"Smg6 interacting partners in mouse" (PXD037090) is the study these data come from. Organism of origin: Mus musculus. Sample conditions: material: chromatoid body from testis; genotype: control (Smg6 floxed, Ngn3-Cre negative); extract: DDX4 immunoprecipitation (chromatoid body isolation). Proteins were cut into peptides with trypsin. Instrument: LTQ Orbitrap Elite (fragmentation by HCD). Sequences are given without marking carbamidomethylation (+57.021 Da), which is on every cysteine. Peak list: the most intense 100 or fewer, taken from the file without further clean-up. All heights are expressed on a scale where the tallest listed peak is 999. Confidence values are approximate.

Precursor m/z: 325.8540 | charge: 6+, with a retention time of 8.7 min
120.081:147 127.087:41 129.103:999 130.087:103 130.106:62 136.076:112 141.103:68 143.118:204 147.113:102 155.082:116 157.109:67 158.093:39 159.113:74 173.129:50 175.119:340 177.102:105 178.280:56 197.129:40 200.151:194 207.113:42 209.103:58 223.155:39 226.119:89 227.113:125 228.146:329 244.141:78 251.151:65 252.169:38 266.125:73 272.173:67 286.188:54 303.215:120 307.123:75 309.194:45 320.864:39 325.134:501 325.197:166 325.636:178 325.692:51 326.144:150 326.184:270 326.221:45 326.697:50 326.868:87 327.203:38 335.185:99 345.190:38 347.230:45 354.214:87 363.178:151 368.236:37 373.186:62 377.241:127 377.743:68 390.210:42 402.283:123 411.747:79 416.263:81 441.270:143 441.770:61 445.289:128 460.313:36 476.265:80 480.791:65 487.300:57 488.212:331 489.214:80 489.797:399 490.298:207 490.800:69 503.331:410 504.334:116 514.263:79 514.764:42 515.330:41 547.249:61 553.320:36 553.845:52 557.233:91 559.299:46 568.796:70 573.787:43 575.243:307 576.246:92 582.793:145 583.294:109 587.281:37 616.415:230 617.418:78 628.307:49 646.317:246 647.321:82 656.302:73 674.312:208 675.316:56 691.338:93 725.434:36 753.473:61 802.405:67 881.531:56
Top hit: unknown